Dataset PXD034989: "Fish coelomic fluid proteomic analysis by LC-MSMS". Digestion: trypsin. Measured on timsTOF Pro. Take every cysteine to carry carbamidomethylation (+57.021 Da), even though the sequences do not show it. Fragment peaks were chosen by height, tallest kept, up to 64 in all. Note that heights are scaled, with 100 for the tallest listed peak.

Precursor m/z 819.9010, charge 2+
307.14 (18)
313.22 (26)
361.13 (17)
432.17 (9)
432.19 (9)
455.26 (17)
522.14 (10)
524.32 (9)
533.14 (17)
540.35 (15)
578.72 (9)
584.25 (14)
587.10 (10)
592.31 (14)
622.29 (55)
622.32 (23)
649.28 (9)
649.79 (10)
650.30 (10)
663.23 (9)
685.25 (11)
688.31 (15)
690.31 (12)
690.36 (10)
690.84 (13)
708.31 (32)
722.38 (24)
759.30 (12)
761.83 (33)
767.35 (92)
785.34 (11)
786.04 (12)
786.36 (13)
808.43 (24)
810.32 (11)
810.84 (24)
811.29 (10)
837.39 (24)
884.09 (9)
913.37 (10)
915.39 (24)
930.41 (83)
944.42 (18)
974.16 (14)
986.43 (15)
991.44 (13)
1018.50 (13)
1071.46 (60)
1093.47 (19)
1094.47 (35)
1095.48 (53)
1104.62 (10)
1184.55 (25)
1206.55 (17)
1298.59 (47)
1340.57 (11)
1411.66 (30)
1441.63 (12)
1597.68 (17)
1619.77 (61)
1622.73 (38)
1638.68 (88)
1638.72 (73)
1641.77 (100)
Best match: AGVINLSM(ox)NTPAFCK
Match confidence: very high
Matched intensity: 20%
Backbone bonds with an ion: 7 of 14
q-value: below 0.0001
Ion assignments:
307.14,y2
455.26,b5
584.25,y10-NH3^2+
622.29,y5
649.79,y11^2+
650.30,y11^2+ 13C
837.39,y7
1071.46,y9
1184.55,y10
1298.59,y11
1411.66,y12